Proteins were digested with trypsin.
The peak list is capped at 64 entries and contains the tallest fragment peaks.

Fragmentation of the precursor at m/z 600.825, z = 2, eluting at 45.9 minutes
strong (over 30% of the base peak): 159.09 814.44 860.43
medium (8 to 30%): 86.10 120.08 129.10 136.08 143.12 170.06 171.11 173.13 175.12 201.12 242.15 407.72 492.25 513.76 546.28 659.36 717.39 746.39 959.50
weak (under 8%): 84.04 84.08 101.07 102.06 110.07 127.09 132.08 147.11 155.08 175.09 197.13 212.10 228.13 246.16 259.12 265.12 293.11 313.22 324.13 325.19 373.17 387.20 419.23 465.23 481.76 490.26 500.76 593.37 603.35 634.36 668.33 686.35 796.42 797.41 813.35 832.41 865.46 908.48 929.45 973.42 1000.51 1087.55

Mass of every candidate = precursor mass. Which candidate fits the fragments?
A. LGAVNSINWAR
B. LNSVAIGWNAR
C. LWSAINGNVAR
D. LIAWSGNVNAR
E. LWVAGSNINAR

Choose A, LGAVNSINWAR. The matched b and y ions number 10 for A, 5 for B, 6 for C, 3 for D and 3 for E.

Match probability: 90%
Peaks accounted for: y1+ (175.12); y2+ (246.16); y4+ (546.28); y5+ (659.36); y6+ (746.39); y7+ (860.43); y8+ (959.50); y10+ (1087.55); b2+ (171.11); b3+ (242.15); a2+ (143.12); internal SI-CO (173.13); internal SI (201.12); internal IN (228.13); imm L/I (86.10); imm W (159.09)